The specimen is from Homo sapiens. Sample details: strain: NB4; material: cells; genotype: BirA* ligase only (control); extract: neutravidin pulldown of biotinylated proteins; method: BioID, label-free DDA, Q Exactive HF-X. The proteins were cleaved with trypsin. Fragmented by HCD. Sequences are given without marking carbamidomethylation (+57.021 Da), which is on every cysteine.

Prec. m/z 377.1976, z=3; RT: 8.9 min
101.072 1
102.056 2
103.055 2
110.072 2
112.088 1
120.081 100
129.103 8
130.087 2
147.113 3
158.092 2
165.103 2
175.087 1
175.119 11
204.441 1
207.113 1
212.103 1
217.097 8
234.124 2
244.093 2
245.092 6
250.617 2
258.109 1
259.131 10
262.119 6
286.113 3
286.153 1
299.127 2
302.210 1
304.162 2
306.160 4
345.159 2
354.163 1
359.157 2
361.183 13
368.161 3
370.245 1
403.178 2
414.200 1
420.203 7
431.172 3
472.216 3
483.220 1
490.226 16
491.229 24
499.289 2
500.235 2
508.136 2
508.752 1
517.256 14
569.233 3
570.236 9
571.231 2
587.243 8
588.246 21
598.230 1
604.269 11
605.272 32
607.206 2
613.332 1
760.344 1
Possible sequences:
#1 LKQENPNMR (confidence 99%)
PTMs: none | Calculated monoisotopic mass: 1128.5710 Da | Precursor error: -0.0 ppm | Matched intensity: 17% | From protein: Coiled-coil domain-containing protein 124 (CCDC124, Q96CT7) | Neutral mass: 1128.571 Da
Explained peaks: y1 at 175.119, y2 at 306.160, y3 at 420.203, y4 at 517.256, y4(2+) at 259.131, y6 at 760.344, y8(2+) at 508.752, b3 at 370.245, b4 at 499.289, b5 at 613.332, y1-17 at 158.092, y3-17 at 403.178, y4-17 at 500.235, y4-17(2+) at 250.617, imm. Q at 101.072, imm. E at 102.056, imm. R-17 at 112.088